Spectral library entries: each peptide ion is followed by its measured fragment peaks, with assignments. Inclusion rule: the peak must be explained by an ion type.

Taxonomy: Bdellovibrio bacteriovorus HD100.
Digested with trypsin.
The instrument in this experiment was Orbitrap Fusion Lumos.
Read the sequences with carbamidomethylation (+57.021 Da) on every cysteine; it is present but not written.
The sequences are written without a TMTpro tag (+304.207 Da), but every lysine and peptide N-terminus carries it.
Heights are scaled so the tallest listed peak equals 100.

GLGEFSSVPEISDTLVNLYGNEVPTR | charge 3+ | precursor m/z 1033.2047
(120.080 14) = immonium F
(175.118 8) = y1
(227.102 29) = PE internal
(340.185 18) = PEI internal
(356.191 9) = y3-NH3
(373.218 75) = y3
(427.217 8) = PEIS internal
(472.285 21) = y4
(475.319 9) = b2
(532.340 11) = b3
(542.244 14) = PEISD internal
(643.293 9) = PEISDT internal
(661.382 47) = b4
(772.392 31) = y7
(808.449 17) = b5
(895.482 14) = b6
(935.451 34) = y8
(964.503 37) = b7-H2O
(982.512 43) = b7
(1048.540 11) = y9
(1053.588 12) = a8
(1063.570 42) = b8-H2O
(1081.581 100) = b8
(1162.579 38) = y10
(1261.647 25) = y11
(1307.677 14) = b10
(1374.742 6) = y12
(1475.782 7) = y13
(1476.781 7) = y13 isotope
(1677.832 13) = y15
Match confidence: 0.99